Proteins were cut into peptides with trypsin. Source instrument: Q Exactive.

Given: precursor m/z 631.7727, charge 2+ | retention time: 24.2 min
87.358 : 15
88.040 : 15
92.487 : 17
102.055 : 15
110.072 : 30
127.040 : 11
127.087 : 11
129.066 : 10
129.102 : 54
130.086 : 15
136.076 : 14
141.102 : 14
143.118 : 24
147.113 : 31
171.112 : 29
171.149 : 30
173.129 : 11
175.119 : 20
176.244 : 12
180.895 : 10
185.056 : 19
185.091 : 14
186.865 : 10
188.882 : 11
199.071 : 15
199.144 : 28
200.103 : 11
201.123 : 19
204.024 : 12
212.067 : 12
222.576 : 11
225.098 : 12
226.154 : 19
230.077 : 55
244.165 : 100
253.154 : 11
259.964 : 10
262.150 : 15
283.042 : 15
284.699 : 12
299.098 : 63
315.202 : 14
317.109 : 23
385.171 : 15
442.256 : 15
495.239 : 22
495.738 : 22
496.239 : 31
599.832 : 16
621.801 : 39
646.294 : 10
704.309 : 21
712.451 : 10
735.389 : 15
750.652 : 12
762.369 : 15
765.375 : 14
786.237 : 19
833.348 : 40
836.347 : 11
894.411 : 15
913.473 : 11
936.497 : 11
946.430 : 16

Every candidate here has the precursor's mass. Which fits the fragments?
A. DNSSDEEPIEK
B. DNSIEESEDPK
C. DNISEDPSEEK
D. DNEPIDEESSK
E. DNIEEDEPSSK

Best fit: B
b and y ions matched to peaks: 4 for A, 7 for B, 4 for C, 2 for D and 2 for E.

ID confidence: confident, 99%
Peak labels:
a1	88.040
Imm-E	102.055
y1-H2O	129.102
y1-NH3	130.086
y1	147.113
b2-H2O	212.067
y2-H2O	226.154
b2	230.077
y2	244.165
b3-H2O	299.098
b3	317.109
y6	704.309
y7	833.348
y8	946.430